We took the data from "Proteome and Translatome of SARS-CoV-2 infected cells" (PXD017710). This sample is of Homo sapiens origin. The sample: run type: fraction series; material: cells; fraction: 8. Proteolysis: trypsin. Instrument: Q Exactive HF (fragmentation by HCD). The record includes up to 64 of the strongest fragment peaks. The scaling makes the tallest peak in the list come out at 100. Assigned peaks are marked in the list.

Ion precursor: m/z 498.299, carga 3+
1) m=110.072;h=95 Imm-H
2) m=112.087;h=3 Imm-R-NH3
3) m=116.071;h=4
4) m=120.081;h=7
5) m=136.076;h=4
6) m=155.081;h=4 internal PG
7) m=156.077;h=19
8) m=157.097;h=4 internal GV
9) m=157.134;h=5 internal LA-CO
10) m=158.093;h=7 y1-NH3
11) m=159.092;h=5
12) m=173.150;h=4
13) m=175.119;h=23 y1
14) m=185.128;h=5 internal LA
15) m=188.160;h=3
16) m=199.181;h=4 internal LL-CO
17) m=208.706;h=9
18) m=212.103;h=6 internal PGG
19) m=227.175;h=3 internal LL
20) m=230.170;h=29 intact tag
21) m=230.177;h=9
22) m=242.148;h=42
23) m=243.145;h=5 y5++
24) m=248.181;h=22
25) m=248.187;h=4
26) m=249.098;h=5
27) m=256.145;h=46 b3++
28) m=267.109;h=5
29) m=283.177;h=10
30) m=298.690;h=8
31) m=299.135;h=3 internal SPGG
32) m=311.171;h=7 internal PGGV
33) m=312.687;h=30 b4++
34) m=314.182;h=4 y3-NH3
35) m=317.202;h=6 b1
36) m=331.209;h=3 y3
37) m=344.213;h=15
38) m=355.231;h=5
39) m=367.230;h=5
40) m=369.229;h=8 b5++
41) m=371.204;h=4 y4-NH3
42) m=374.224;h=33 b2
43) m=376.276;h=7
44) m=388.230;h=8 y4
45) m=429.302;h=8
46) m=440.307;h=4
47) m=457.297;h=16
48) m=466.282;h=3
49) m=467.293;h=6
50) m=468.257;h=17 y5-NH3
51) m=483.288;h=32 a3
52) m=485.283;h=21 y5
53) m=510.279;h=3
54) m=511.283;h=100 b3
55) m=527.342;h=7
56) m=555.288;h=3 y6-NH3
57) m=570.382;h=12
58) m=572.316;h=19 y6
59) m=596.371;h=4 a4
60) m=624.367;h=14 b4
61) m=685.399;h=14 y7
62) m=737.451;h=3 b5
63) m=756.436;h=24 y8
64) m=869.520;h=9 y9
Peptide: [+229.1629]-SGHLLAISPGGVR [firm]
Modified residues: a TMT 6/10/11-plex tag on the N-terminus | Calculated monoisotopic mass: 1491.8725 Da | Species: Homo sapiens | Order not shown by the fragments: G11-V12